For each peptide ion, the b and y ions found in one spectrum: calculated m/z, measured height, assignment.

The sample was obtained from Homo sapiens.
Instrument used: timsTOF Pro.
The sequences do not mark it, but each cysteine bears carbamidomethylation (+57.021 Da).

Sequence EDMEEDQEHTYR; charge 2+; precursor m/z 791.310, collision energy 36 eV
439.230; 70 "y3"
505.160; 84 "b4"
576.289; 56 "y4"
705.331; 85 "y5"
749.229; 63 "b6"
833.390; 100 "y6"
948.417; 63 "y7"
1077.460; 81 "y8"
1143.390; 71 "b9"
1206.502; 60 "y9"
1244.437; 45 "b10"
1337.543; 58 "y10"

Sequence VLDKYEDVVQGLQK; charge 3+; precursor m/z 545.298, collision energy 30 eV
275.171; 77 "y2"
328.187; 63 "b3"
445.277; 61 "y4"
573.336; 88 "y5"
672.404; 76 "y6"
711.367; 100 "y12^2"
748.388; 50 "b6"
767.909; 40 "y13^2"
863.415; 79 "b7"
886.499; 67 "y8"
962.483; 32 "b8"

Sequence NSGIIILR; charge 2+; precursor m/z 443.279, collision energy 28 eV
401.287; 53 "y3"
514.371; 70 "y4"
627.455; 100 "y5"
684.477; 34 "y6"
771.509; 52 "y7"

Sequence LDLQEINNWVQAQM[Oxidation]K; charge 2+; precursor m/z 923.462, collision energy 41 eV
294.148; 79 "y2"
422.207; 94 "y3"
493.244; 79 "y4"
599.304; 100 "b5"
720.371; 85 "y6"
826.430; 64 "b7"
1020.493; 63 "y8"
1134.536; 16 "y9"
1225.621; 97 "b10"
1424.717; 37 "b12"

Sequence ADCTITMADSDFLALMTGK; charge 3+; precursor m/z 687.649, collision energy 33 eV
436.222; 58 "y4"
549.307; 56 "y5"
620.344; 100 "y6"
662.281; 92 "b6"
733.428; 58 "y7"
750.857; 75 "y14^2"
793.322; 68 "b7"
864.359; 35 "b8"
880.496; 37 "y8"
1082.555; 7 "y10"
1181.445; 29 "b11"
1197.582; 60 "y11"